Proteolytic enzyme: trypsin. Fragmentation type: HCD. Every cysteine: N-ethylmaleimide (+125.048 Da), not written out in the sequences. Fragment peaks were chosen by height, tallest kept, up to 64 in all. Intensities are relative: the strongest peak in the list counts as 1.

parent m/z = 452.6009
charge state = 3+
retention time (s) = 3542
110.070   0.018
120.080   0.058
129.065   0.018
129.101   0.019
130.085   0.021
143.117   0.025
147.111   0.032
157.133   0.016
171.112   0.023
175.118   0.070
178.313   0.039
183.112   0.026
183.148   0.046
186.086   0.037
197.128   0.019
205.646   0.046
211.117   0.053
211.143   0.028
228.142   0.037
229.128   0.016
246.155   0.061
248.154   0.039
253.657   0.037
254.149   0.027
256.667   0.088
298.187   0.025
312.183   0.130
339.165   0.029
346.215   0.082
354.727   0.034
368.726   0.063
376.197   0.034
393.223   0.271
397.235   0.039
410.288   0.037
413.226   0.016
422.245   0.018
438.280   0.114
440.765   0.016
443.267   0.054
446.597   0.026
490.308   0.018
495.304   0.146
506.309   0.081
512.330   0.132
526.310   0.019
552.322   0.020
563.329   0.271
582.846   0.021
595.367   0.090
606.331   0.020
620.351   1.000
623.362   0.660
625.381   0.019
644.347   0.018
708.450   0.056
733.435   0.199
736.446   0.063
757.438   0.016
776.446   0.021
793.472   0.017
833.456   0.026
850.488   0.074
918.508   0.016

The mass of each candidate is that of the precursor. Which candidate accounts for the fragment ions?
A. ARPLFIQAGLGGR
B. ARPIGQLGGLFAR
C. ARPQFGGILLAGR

Option: B; peptide: ARPIGQLGGLFAR.

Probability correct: 0.99
Fragment matches:
* 175.118 = y1 +R
* 246.155 = y2 +A
* 393.223 = y3 +F
* 506.309 = y4 +L
* 253.657 = y4^2+
* 563.329 = y5 +G
* 620.351 = y6 +G
* 733.435 = y7 +L
* 918.508 = y9 +GQ
* 228.142 = b2 +AR
* 438.280 = b4 +PI
* 495.304 = b5 +G
* 248.154 = b5^2+
* 623.362 = b6 +Q
* 312.183 = b6^2+
* 736.446 = b7 +L
* 368.726 = b7^2+
* 793.472 = b8 +G
* 397.235 = b8^2+
* 850.488 = b9 +G
* 229.128 = y2-NH3
* 376.197 = y3-NH3
* 211.117 = b2-NH3
* 606.331 = b6-NH3
* 776.446 = b8-NH3
* 833.456 = b9-NH3
* 410.288 = a4
* 595.367 = a6
* 708.450 = a7
* 446.597 = precursor-H2O^3+
* 143.117 = internal IG-CO
* 171.112 = internal IG
* 183.148 = internal PI-CO
* 186.086 = internal GQ
* 211.143 = internal PI
* 120.080 = F immonium